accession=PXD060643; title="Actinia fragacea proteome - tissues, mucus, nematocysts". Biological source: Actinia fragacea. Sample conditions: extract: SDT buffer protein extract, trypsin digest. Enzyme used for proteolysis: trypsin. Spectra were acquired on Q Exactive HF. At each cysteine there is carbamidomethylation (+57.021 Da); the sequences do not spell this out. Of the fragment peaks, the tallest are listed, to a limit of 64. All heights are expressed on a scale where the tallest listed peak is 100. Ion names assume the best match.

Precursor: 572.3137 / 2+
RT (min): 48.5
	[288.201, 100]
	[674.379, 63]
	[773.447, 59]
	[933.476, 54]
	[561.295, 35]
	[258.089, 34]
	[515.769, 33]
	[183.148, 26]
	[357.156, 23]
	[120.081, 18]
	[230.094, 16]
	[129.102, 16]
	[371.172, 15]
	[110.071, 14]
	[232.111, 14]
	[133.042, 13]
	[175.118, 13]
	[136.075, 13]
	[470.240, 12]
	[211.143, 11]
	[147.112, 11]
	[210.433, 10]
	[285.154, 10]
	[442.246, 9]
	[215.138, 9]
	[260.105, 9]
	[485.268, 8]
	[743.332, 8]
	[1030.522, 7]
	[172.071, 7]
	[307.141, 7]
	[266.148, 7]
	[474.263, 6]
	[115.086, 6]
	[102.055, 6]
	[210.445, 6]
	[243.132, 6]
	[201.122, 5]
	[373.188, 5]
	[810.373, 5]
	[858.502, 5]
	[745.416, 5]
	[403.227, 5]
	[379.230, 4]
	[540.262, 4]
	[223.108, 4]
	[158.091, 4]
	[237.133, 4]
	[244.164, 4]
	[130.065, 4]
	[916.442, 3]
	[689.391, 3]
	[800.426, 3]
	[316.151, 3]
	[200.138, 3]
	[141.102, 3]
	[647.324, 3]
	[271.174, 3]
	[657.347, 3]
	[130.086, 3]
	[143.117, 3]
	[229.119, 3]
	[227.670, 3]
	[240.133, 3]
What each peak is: y1+ +R = 175.118, y2+ +L = 288.201, y3+ +D = 403.227, y4+ +A = 474.263, y5+ +S = 561.295, y6+ +L = 674.379, y7+ +V = 773.447, y8+ +C = 933.476, y9+ +P = 1030.522, y9++ = 515.769, b2+ +LP = 211.143, b3+ +C = 371.172, b4+ +V = 470.240, y1-NH3+ = 158.091, y2-NH3+ = 271.174, y6-NH3+ = 657.347, y8-NH3+ = 916.442, a2+ = 183.148, a4+ = 442.246, internal LS = 201.122, internal DL = 229.119, internal PC-CO = 230.094, internal CV-CO = 232.111, internal PC = 258.089, internal CV = 260.105, internal PCV = 357.156, internal CVL = 373.188, imm. C(cam) = 133.042
Top hit: LPCVLSADLR, 99%
Modifications: only the fixed ones
Calculated mass: 1142.6118 Da
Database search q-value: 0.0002
Protein match: Electron transfer flavoprotein subunit beta (LOC116292106, A0A6P8HRF6)
Protein positions: 177-186
Order not shown by the fragments: none